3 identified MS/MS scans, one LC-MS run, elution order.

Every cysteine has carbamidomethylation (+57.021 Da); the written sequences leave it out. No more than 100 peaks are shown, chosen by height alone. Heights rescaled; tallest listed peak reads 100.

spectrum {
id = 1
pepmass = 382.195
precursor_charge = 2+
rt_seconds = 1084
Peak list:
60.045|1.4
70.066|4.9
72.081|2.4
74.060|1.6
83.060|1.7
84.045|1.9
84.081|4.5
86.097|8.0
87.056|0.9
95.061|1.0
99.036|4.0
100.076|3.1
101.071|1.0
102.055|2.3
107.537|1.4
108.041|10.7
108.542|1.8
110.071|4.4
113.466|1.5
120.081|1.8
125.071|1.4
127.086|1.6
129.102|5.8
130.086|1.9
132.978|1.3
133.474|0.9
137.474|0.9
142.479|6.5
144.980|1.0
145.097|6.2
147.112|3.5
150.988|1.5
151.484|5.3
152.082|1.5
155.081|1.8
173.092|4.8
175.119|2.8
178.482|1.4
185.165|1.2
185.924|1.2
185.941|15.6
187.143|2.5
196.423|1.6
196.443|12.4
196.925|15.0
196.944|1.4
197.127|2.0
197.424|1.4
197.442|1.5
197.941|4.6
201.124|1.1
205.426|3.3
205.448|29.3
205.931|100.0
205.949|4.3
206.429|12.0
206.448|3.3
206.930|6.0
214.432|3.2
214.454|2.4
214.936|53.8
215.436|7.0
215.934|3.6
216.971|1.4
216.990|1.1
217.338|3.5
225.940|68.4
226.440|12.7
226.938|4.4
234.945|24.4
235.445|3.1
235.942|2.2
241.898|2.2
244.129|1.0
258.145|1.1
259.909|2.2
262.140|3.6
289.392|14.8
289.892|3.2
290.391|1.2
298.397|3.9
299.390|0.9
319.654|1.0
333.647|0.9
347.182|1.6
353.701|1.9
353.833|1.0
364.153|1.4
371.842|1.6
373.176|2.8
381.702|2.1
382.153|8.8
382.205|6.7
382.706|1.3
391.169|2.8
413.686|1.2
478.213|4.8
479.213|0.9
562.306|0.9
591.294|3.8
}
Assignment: ATLSEDK (prob. 0.90)
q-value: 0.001; Source protein: Complex I assembly factor ACAD9, mitochondrial (Acad9, Q8JZN5); Location: 200-206
Peak labels:
- 60.045: imm. S
- 74.060: imm. T
- 84.045: imm. E-H2O
- 84.081: imm. K-NH3
- 86.097: imm. L/I
- 102.055: imm. E
- 129.102: y1-H2O+
- 130.086: y1-NH3+
- 145.097: a2+
- 147.112: y1+
- 155.081: b2-H2O+
- 173.092: b2+
- 244.129: y2-H2O+
- 262.140: y2+
- 373.176: y3-H2O+
- 478.213: y4+
- 479.213: y4+ 13C
- 591.294: y5+

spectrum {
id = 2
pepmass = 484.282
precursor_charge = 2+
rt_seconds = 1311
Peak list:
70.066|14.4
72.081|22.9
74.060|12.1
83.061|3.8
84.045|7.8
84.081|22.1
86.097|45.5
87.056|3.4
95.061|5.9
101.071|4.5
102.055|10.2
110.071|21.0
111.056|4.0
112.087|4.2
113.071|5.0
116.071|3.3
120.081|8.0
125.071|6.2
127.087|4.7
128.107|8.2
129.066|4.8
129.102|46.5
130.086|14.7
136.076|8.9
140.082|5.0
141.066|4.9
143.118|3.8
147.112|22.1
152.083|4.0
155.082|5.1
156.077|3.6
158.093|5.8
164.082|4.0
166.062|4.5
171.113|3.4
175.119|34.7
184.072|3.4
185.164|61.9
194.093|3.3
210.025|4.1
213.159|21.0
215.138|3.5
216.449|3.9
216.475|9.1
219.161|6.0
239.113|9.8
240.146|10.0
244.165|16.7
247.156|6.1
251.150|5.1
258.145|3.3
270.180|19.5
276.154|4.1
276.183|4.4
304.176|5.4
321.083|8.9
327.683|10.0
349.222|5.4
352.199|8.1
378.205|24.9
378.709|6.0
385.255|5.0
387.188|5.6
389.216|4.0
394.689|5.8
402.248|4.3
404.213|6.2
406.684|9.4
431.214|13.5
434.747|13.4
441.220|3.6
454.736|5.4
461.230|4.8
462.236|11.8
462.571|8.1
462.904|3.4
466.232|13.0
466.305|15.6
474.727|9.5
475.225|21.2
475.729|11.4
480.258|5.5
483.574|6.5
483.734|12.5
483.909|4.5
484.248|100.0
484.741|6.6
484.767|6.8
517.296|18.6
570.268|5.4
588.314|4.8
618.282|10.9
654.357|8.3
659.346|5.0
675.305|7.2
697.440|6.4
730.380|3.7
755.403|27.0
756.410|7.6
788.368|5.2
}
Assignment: VITHLQEK (prob. 0.99)
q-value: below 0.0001; Source protein: Golgin subfamily A member 1 (Golga1, Q9CW79); Location: 292-299
Peak labels:
- 72.081: imm. V
- 74.060: imm. T
- 84.045: imm. E-H2O
- 84.081: imm. K-NH3
- 86.097: imm. L/I
- 101.071: imm. Q
- 102.055: imm. E
- 110.071: imm. H
- 129.102: y1-H2O+
- 130.086: y1-NH3+
- 147.112: y1+
- 185.164: a2+
- 213.159: b2+
- 258.145: y2-H2O+
- 276.154: y2+
- 327.683: y5++
- 352.199: ITH internal
- 378.205: y6++
- 378.709: y6++ 13C
- 387.188: y3-NH3+
- 404.213: y3+
- 434.747: y7++
- 480.258: THLQ internal
- 517.296: y4+
- 654.357: y5+
- 755.403: y6+
- 756.410: y6+ 13C

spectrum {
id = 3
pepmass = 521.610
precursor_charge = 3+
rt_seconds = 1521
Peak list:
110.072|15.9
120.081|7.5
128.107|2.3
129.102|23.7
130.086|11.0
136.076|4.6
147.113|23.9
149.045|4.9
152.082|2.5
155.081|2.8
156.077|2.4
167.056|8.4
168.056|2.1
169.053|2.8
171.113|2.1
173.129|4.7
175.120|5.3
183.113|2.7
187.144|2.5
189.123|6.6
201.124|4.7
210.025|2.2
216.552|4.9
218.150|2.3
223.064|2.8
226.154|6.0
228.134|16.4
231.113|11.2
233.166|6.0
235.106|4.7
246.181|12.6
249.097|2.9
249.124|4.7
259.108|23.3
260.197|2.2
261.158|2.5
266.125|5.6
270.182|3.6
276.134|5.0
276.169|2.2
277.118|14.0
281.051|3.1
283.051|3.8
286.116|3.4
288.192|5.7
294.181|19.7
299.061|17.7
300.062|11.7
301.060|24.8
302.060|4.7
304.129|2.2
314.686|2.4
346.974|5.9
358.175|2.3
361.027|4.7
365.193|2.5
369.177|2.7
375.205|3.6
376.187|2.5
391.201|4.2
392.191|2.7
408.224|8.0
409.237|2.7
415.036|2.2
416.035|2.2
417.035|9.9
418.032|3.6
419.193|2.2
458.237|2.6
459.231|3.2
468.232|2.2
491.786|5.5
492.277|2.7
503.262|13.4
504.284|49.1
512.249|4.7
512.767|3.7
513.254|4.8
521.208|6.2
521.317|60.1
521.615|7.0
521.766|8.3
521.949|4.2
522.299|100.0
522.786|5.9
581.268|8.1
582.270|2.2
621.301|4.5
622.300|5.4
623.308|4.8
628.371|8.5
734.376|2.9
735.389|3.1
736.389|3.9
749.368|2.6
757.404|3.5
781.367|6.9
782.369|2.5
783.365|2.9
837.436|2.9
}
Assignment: HQVSEPKEPEAAIK (prob. 0.99)
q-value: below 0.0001; Source protein: DNA (cytosine-5)-methyltransferase 1 (Dnmt1, P13864); Location: 1125-1138
Peak labels:
- 110.072: imm. H
- 129.102: y1-H2O+
- 130.086: y1-NH3+
- 147.113: y1+
- 249.097: b2-NH3+
- 260.197: y2+
- 266.125: b2+
- 314.686: y6++
- 365.193: b3+
- 459.231: b8-H2O++
- 468.232: b8++
- 491.786: y9++
- 521.615: precursor+++
- 521.949: precursor+++ 13C
- 581.268: b5+
- 582.270: b5+ 13C
- 628.371: y6+
- 757.404: y7+

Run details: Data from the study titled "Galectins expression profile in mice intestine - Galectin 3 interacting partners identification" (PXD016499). This sample is of Mus musculus origin. Conditions of this sample: strain: C57BL/6; material: jejunum enterocytes. Protein digestion was performed with trypsin. Fragmentation was carried out by HCD.